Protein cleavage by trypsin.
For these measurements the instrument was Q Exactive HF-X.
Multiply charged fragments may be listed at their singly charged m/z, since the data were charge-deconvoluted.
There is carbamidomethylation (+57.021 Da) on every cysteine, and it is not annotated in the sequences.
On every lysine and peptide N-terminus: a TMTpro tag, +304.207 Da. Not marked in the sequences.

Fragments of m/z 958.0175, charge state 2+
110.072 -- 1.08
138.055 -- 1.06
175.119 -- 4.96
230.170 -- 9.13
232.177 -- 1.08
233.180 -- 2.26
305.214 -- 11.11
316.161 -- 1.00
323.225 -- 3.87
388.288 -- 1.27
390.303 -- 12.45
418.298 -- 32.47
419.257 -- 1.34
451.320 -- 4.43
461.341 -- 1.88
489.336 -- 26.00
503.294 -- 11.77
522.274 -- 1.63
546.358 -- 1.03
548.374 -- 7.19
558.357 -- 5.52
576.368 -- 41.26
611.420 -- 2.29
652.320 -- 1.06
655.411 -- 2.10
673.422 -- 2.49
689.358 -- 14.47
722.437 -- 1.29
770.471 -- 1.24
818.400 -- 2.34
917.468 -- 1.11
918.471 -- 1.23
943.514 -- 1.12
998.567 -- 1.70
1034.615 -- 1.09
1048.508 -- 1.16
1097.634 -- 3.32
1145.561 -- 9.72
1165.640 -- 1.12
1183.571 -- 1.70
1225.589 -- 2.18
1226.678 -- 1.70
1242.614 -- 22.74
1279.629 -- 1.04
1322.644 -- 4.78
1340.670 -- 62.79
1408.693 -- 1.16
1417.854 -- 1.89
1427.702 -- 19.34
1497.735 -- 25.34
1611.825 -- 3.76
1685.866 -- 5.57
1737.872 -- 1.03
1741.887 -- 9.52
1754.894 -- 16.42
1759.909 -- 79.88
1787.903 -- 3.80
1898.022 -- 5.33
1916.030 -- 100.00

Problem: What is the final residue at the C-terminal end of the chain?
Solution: R = arginine.

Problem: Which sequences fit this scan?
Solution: LASPPPMVEGEGLASR 0.99

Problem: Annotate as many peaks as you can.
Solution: {"175.12": "y1", "305.21": "tag ion", "316.16": "y3-17", "390.30": "a1", "418.30": "b1", "461.34": "a2", "489.34": "b2", "503.29": "y5", "522.27": "PPPMV internal", "548.37": "a3", "558.36": "b3-18", "576.37": "b3", "655.41": "b4-18", "673.42": "b4", "689.36": "y7", "770.47": "b5", "818.40": "y8", "917.47": "y9", "918.47": "y9 iso1", "998.57": "b7", "1048.51": "y10", "1097.63": "b8", "1145.56": "y11", "1225.59": "y12-17", "1226.68": "b9", "1242.61": "y12", "1322.64": "y13-17", "1408.69": "y14-18", "1497.74": "y15"}

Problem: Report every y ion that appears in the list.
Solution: y1, y5, y7, y8, y9, y10, y11, y12 and y15.

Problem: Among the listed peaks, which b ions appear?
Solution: b1, b2, b3, b4, b5, b7, b8 and b9.

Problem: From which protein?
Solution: Ankyrin-3 isoform X22 (ANK3, A0A9F5N0V8), residues 1030 to 1045.

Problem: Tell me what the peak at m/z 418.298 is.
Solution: m/z 418.298 is b1: the first residue (L), charge 1+.